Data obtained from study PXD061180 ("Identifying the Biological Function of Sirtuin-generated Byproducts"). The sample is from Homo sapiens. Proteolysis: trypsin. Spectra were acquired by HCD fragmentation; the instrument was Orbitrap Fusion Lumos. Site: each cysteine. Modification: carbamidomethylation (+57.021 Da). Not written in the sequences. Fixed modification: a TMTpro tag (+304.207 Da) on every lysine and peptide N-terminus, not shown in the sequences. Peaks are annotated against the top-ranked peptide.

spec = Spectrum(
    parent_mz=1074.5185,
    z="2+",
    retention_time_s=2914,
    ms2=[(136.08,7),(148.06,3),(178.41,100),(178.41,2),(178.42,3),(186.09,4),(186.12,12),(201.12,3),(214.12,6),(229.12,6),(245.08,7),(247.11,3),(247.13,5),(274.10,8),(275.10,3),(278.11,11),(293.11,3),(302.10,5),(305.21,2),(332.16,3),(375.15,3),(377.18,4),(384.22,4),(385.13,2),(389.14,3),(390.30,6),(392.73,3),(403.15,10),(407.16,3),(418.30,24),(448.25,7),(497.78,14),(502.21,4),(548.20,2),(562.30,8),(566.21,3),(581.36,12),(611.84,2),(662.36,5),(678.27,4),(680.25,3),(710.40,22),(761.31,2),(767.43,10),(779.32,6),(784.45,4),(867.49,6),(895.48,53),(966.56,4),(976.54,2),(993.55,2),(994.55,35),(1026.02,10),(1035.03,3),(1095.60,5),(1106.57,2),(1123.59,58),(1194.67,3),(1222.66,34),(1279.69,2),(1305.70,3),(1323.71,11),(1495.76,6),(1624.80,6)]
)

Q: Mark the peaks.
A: b7 (1123.59), b5 (895.48), b6 (994.55), b8 (1222.66), b1 (418.30), b3 (710.40), int NV-CO (186.12), b2 (581.36), b9 (1323.71), int YN (278.11), int TGDE (403.15), b4 (767.43), int TGD (274.10), Y immonium (136.08), int DE (245.08), y2-H2O (229.12), a5 (867.49), b12 (1624.80), b11 (1495.76), int NV (214.12), a1 (390.30), int GDE (302.10), a7 (1095.60), y2 (247.13), a6 (966.56), int YNV (377.18), int GQ (186.09), int YE (293.11), int YE-H2O (275.10), b9-H2O (1305.70), int VT (201.12), a8 (1194.67), y1 (148.06), int EYN-H2O (389.14), int EYN (407.16), b7-NH3 (1106.57), cleaved tag (305.21), b6-H2O (976.54)

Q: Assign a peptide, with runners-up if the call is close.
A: IYEGQVEVTGDEYNVE (99%)

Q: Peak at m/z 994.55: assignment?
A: Ion: b6. m/z: 994.55. Corresponds to the first 6 residues (IYEGQV), charge 1+.

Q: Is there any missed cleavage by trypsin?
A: Missed sites: 0.

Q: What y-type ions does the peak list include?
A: y1 and y2.

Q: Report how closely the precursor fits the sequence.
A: The calculated m/z is 1074.5188, so the error is -0.3 ppm.